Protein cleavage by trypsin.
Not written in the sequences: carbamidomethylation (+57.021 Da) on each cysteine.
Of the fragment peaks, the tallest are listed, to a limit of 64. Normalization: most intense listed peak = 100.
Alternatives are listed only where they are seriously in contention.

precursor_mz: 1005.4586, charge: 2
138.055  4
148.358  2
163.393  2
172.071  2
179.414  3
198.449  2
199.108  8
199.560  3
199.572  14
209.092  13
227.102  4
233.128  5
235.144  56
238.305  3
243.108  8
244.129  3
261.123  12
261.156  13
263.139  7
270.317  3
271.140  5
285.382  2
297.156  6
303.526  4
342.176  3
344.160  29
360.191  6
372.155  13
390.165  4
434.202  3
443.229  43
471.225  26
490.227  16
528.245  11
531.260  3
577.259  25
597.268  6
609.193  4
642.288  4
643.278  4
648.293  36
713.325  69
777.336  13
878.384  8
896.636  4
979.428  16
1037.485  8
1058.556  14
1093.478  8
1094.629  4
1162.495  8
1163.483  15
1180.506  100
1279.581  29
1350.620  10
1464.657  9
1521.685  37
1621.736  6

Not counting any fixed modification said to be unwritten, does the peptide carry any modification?
The answer is no.

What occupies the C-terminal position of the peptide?
Residue: lysine (K).

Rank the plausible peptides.
EPYVGNAVSNTTEASNDNK (99%)

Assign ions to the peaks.
y2 +NK	261.156
y4 +ND	490.227
y5 +S	577.259
y6 +A	648.293
y7 +E	777.336
y8 +T	878.384
y9 +T	979.428
y10 +N	1093.478
y11 +S	1180.506
y12 +V	1279.581
y13 +A	1350.620
y14 +N	1464.657
y15 +G	1521.685
b2 +EP	227.102
b3 +Y	390.165
y2-NH3	244.129
y11-H2O	1162.495
y11-NH3	1163.483
b2-H2O	209.092
b3-H2O	372.155
b4-H2O	471.225
b5-H2O	528.245
b6-H2O	642.288
b6-NH3	643.278
b7-H2O	713.325
a2	199.108
GN internal	172.071
PY-CO internal	233.128
YV-CO internal	235.144
GNA internal	243.108
PY internal	261.123
YV internal	263.139
VGN internal	271.140
VGNA internal	342.176
PYV internal	360.191
YVGN internal	434.202
PYVGN internal	531.260